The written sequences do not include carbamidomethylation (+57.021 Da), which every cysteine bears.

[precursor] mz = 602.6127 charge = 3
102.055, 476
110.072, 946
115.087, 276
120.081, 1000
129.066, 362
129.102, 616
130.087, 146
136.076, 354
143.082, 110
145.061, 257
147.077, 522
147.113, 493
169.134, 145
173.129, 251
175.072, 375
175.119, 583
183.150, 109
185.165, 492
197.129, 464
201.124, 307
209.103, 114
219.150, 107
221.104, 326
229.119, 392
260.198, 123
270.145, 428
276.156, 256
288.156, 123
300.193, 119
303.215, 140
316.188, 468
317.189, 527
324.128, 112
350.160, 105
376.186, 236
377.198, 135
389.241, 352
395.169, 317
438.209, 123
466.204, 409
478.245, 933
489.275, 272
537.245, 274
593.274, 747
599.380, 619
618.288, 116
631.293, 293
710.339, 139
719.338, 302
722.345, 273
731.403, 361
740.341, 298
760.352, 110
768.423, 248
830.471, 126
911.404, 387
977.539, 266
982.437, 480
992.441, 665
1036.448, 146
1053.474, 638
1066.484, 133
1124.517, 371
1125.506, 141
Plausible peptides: {"SSLAGEHAAAGNFDTAMR": 0.99}
Mods: none
Error: +0.0 ppm
Bonds covered: 12 of 17
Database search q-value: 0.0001
Order not fixed by the main ion series: A4-E6, G11-N12, A16-M17
Fragment ions:
102.055  imm E
110.072  imm H
120.081  imm F
147.077  a2
175.072  b2
175.119  y1
270.145  b3-H2O
288.156  b3
324.128  internal-GEH
377.198  y3
395.169  internal-AGEH
478.245  y4
593.274  y5
631.293  y12^2
740.341  y6
911.404  y8
982.437  y9
1036.448  y10-NH3
1053.474  y10
1066.484  b12
1124.517  y11

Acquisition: The digesting enzyme was trypsin. The spectra were recorded on Q Exactive.